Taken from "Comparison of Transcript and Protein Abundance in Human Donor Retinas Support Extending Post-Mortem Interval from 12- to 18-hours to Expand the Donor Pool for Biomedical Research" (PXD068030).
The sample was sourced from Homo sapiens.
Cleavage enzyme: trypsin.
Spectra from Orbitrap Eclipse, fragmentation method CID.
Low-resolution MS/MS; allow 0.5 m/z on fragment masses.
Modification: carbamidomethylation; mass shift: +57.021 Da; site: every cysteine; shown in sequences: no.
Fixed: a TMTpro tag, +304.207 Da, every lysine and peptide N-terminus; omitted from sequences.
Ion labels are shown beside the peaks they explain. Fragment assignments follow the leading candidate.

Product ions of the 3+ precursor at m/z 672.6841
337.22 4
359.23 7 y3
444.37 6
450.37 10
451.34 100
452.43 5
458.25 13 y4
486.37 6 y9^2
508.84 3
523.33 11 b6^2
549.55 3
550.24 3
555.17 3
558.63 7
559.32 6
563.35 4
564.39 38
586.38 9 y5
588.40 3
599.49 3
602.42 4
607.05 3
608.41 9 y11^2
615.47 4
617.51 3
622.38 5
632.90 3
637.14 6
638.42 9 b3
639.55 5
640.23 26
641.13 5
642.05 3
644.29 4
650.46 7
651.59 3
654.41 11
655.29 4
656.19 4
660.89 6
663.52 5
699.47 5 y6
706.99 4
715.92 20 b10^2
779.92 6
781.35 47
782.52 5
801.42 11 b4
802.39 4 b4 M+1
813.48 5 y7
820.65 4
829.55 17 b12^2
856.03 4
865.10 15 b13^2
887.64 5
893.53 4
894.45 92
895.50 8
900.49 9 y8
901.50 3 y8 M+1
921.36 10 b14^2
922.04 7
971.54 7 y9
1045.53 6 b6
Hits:
- GEFYN(+0.98)EASNLQVAIR (0.85)
- something unlisted (0.15)
Elemental formula: C83[13C]7H139N21[15N]2O29
Mass error: +1.0 ppm
Matched intensity: 26%
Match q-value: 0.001
Protein's organism: Homo sapiens